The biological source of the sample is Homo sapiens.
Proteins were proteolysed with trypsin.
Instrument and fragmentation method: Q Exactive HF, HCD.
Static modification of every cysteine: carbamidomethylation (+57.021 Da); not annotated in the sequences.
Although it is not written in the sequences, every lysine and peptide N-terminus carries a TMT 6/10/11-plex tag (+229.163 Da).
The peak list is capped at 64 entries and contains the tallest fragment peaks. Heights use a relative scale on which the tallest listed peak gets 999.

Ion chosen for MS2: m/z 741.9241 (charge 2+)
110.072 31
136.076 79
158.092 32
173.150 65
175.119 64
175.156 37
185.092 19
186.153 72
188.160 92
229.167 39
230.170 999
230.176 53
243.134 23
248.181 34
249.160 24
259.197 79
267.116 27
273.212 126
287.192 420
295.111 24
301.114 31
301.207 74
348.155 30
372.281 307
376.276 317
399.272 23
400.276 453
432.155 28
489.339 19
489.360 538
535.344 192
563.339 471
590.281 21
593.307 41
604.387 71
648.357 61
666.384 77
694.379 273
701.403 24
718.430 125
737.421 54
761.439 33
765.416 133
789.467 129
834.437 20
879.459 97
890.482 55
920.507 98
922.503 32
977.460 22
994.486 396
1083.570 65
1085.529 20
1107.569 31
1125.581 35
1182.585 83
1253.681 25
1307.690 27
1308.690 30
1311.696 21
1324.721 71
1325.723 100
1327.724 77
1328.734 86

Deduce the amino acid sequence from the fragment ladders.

The precursor is at m/z 741.9241, its charge is 2+, and its neutral mass is 1481.834 Da.

y ions, from the C-terminus, starting at water plus a proton (19.018):
y1 376.276: +357.258 = K(+229.16)
y2 489.360: +113.084 = L/I
y3 604.387: +115.027 = D
y4 718.430: +114.043 = N
y5 789.467: +71.037 = A
y6 920.507: +131.040 = M
y7 1083.570: +163.063 = Y
Going from the last y ion to the whole peptide (MH+): 399.27 = maybe A + V, or G + L/I, after taking off the terminal +229.16; order not shown

We read the b series from the N-terminus, starting from a proton (1.007):
b1 287.192: +286.185 = G with the terminal +229.16
b2 400.276: +113.084 = L/I
b3 563.339: +163.063 = Y
b4 694.379: +131.040 = M
b5 765.416: +71.037 = A
b6 879.459: +114.043 = N
b7 994.486: +115.027 = D
b8 1107.569: +113.083 = L/I
Remainder from the last b ion to MH+ minus water: 357.26 = K(+229.16)

matched_peptide = GLYMANDLK; calculated_mass = 1481.832 Da. Caveat: nothing in these steps tells L from I.

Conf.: firm
Annotation:
y1: 376.28
y2: 489.36
y3: 604.39
y4: 718.43
y5: 789.47
y6: 920.51
y7: 1083.57
b1: 287.19
b2: 400.28
b3: 563.34
b4: 694.38
b5: 765.42
b6: 879.46
b7: 994.49
b8: 1107.57
y4-17: 701.40
b7-17: 977.46
a1: 259.20
a2: 372.28
a3: 535.34
a4: 666.38
a5: 737.42
internal-YM-28: 267.12
internal-YM: 295.11
internal-AND: 301.11
internal-MAND: 432.16
immonium Y: 136.08
tag ion: 230.17